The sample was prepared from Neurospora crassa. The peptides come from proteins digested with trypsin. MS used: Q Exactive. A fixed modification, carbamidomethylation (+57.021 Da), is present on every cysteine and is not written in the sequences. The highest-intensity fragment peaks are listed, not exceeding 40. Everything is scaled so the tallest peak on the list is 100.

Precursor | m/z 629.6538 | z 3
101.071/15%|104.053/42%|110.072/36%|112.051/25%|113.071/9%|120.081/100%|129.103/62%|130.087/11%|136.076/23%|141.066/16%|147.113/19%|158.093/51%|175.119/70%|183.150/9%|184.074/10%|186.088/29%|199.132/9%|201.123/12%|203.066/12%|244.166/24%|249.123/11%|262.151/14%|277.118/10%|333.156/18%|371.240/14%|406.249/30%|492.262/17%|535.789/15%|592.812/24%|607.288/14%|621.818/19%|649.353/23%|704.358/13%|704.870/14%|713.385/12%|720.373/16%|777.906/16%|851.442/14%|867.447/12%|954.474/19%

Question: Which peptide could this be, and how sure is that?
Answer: NAFEQLNGSDLNGRPVR
Conf.: confident

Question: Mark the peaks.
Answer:
m/z 175.119: y1+
m/z 371.240: y3+
m/z 406.249: y7++
m/z 535.789: y10++
m/z 592.812: y11++
m/z 649.353: y12++
m/z 713.385: y13++
m/z 777.906: y14++
m/z 851.442: y15++
m/z 186.088: b2+
m/z 333.156: b3+
m/z 704.870: y13-NH3++
m/z 158.093: a2+
m/z 203.066: int SD
m/z 249.123: int FE-CO
m/z 277.118: int FE
m/z 101.071: immonium Q
m/z 120.081: immonium F

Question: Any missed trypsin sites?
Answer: No missed cleavages.

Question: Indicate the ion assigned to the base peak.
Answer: m/z 120.081, ion immonium F, the immonium ion of phenylalanine.

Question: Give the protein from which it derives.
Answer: Nuclear localization sequence binding protein (NCU03092, Q7SCZ4), residues 340 to 356.